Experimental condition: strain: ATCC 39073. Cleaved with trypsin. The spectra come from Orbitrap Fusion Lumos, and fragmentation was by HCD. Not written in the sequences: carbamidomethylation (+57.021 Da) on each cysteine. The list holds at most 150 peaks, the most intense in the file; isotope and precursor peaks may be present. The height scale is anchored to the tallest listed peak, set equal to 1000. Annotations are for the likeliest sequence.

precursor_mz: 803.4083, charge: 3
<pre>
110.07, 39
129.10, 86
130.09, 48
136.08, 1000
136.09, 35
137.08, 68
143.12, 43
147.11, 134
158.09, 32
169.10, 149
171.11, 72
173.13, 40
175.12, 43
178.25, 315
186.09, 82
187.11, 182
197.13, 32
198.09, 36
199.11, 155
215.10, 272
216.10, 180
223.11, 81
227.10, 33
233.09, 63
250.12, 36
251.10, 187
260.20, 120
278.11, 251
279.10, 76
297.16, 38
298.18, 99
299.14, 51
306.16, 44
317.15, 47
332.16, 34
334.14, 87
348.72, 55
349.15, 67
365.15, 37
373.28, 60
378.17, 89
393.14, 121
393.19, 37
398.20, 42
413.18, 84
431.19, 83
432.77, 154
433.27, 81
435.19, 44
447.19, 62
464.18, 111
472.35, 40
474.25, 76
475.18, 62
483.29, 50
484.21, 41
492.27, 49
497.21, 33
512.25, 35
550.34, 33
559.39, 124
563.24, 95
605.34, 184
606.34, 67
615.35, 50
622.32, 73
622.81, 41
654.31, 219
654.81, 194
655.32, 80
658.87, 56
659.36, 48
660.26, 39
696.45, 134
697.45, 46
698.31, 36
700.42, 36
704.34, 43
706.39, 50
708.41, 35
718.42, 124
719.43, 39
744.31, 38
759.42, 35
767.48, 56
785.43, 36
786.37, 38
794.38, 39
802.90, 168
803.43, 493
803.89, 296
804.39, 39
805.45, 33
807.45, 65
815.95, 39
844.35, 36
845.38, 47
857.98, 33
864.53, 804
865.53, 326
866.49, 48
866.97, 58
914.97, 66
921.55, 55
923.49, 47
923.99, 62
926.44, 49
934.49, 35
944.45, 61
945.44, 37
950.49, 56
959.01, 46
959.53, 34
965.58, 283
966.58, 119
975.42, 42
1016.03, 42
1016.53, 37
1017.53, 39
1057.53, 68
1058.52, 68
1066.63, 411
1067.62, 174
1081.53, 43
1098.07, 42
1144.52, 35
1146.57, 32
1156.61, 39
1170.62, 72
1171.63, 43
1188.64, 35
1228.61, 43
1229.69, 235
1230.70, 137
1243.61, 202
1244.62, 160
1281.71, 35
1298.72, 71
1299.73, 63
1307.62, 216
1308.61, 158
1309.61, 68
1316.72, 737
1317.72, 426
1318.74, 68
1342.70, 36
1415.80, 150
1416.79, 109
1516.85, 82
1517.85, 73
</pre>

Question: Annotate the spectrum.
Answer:
136.08,immonium Y
864.53,y8
1316.72,y12
1317.72,y12 M+1
1066.63,y10
865.53,y8 M+1
965.58,y9
215.10,b2
278.11,internal YN
1229.69,y11
251.10,internal SY
605.34,internal PAHSVI
187.11,a2
216.10,internal NT
432.77,y8++
1415.80,y13
169.10,internal PA
1230.70,y11 M+1
147.11,y1
696.45,y6
559.39,y5
393.14,internal DYN
260.20,y2
966.58,y9 M+1
464.18,internal DYNA
563.24,b5
378.17,b3
129.10,y1-H2O
431.19,internal NTNT
1516.85,y14
186.09,internal NA
223.11,internal SY-CO
433.27,y8++ M+1
279.10,internal DY
1517.85,y14 M+1
1298.72,y12-H2O
137.08,immonium Y M+1
349.15,internal YNA
606.34,internal PAHSVI M+1
914.97,y17-NH3++
233.09,internal SY-H2O
1299.73,y12-H2O M+1
475.18,b4-NH3
923.99,y17++ M+1
373.28,y3
658.87,y12++
950.49,y18-NH3++
767.48,y7
348.72,y6++
299.14,internal TNT-H2O
483.29,y9++
615.35,y11++
659.36,y12++ M+1
130.09,y1-NH3
317.15,internal TNT
923.49,y17++
697.45,y6 M+1
959.01,y18++
306.16,internal PAH
975.42,b9-H2O
1016.03,y19++
472.35,y4
660.26,b6-NH3
815.95,y15++
110.07,immonium H
393.19,internal PAHS
1016.53,y19++ M+1
250.12,internal YN-CO
198.09,internal NT-H2O
708.41,y13++
1146.57,y21-NH3++
158.09,internal NA-CO

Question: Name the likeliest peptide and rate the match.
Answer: {"VDYNANTNTVSYTTPAHSVILK": 0.99}
Likely interfering peptide: TPVPEM[+15.9949]ESLTELSR [z=2] - y1 175.12, b2 199.11, b3 298.18, y8 934.49, y9 1081.53, y11 1307.62